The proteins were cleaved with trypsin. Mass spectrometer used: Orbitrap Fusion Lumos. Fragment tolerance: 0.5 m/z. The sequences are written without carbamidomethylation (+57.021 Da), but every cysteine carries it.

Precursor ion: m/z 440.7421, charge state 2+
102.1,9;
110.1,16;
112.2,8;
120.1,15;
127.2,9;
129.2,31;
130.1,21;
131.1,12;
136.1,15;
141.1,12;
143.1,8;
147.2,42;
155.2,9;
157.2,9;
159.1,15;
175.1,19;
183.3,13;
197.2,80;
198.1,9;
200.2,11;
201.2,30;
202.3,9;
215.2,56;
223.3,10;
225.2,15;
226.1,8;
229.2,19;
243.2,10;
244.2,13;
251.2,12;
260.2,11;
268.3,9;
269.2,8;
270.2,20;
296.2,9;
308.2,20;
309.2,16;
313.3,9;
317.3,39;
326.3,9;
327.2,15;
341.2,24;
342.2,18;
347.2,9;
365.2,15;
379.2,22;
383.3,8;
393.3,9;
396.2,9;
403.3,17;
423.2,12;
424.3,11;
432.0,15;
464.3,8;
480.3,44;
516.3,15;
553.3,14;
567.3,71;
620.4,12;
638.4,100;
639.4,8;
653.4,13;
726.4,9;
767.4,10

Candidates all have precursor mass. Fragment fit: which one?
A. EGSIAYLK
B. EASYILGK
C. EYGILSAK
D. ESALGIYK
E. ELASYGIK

Option E. Matched b and y fragment ions: 3 for A, 4 for B, 1 for C, 3 for D and 7 for E.

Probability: 99%
Explained peaks: a1 102.1, y1-H2O 129.2, Y immonium 136.1, y1 147.2, a2 215.2, b2-H2O 225.2, b2 or y2-NH3 243.2, y2 260.2, b3-H2O 296.2, y3 317.3, prec-H2O^2 432.0, y4 480.3, y5 567.3, y6-H2O 620.4, y6 638.4, y6 13C 639.4